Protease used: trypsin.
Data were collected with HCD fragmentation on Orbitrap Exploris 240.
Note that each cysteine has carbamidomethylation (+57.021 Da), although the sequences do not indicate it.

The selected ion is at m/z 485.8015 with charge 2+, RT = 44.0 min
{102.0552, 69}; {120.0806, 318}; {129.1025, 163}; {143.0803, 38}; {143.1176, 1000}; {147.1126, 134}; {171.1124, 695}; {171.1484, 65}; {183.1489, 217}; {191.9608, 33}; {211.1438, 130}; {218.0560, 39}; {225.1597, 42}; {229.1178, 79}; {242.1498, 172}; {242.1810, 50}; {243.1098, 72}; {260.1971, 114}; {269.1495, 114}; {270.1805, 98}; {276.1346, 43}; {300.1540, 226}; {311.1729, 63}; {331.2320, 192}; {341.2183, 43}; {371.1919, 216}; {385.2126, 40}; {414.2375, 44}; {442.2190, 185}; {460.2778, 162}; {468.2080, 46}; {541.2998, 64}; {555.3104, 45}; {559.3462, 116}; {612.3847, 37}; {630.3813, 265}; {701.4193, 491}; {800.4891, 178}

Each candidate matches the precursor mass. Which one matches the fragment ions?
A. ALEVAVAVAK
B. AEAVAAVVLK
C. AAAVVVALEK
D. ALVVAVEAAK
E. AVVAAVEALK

Pick E, AVVAAVEALK. Matching b and y ions: 1 for A, 3 for B, 4 for C, 1 for D and 11 for E.

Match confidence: near certain, 99%
Marked peaks: 147.11 is y1 | 260.20 is y2 | 331.23 is y3 | 460.28 is y4 | 559.35 is y5 | 630.38 is y6 | 701.42 is y7 | 800.49 is y8 | 171.11 is b2 | 270.18 is b3 | 341.22 is b4 | 129.10 is y1-H2O | 143.12 is a2 | 143.08 is int(AA) | 229.12 is int(VE) | 242.15 is int(VAA) | 300.15 is int(AVE) | 371.19 is int(AAVE) | 102.06 is imm. E